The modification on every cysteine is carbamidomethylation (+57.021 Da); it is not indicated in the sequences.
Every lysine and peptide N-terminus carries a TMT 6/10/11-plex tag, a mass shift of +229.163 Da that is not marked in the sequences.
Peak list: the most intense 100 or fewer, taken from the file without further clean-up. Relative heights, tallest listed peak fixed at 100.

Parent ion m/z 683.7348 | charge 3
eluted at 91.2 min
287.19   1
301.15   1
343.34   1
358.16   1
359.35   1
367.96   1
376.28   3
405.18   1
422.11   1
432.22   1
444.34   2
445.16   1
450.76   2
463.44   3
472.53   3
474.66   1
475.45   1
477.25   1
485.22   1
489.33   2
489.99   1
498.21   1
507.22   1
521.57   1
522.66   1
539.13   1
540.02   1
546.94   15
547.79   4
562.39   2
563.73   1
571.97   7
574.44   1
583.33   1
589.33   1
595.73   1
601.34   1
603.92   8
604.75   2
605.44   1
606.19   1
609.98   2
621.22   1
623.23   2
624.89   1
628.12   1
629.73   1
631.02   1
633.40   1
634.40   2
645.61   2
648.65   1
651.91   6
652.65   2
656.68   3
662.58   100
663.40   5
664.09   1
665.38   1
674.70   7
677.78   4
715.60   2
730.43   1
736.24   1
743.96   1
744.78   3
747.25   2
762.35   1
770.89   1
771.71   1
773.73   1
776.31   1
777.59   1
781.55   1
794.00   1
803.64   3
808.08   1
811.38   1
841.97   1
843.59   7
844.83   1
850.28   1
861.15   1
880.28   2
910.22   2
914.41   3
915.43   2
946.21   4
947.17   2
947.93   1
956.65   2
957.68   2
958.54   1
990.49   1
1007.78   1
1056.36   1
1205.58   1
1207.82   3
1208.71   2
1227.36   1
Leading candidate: VDM(ox)KEEPLAVSK (very likely)
Modified residues: oxidation on M3
Elemental formula: C82[13C]12H160N17[15N]3O27S
Theoretical neutral mass: 2048.1796 Da
Explained intensity: 11%
Backbone bonds with an ion: 5 of 11
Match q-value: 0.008
Source protein: Proliferation marker protein Ki-67 (MKI67, P46013)
Location: 2489-2500
Organism: Homo sapiens
Order not shown by the fragments: V1-D2, M3-E6, P7-A9
Peak annotations: y1+ 376.28 | b2+ 444.34 | y2+ 463.44 | y3+ 562.39 | b6++ 603.92 | p-H2O+++ 677.78 | y10++ 803.64 | y6+ 843.59

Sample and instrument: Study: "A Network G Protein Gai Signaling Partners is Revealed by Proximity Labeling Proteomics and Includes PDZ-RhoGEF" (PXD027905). In terms of species, the sample is from Homo sapiens. Digested with trypsin. Mass spectrometer: Orbitrap Fusion. Fragmentation method: CID. Expect fragment mass errors of up to 0.5 m/z.